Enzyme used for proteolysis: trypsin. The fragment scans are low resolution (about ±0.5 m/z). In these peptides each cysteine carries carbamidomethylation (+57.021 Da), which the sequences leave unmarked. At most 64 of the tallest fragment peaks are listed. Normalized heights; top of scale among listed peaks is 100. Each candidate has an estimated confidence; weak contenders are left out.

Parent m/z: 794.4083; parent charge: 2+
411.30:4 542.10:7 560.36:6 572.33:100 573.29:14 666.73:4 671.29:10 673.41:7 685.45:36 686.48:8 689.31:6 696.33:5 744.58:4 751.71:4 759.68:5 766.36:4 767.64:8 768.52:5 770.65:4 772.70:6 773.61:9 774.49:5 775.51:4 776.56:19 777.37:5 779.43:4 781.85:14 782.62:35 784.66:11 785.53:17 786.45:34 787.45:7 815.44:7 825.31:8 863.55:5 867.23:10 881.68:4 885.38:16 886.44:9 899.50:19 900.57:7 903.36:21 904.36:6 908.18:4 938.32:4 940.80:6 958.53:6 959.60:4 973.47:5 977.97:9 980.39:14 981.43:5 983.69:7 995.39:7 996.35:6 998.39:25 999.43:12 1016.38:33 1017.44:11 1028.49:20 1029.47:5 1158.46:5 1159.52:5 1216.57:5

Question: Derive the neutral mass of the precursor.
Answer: 1586.802 Da, i.e. (m/z − 1.00728) × 2.

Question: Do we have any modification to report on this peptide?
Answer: Nope.

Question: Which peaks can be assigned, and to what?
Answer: {"y5": 572.33, "y6": 685.45, "y7": 786.45, "b9": 1016.38, "b9-H2O": 998.39, "b8": 903.36, "y9": 1028.49, "y8": 899.50, "p-H2O^2": 785.53, "b8-H2O": 885.38, "y5 M+1": 573.29, "b9-H2O M+1": 999.43, "b9 M+1": 1017.44, "b6-H2O": 671.29, "b8-H2O M+1": 886.44, "y6 M+1": 686.48, "y7 M+1": 787.45, "y8 M+1": 900.57, "y12^2": 673.41, "b8 M+1": 904.36, "b6": 689.31, "y9 M+1": 1029.47, "y10": 1159.52, "y11": 1216.57, "b4-H2O": 411.30}

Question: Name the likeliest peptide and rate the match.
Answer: ELEGMELTLPQATR
Conf.: confident, 99%

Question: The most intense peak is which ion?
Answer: What appears at m/z 572.33 is y5, namely the last 5 residues (PQATR), charge 1+.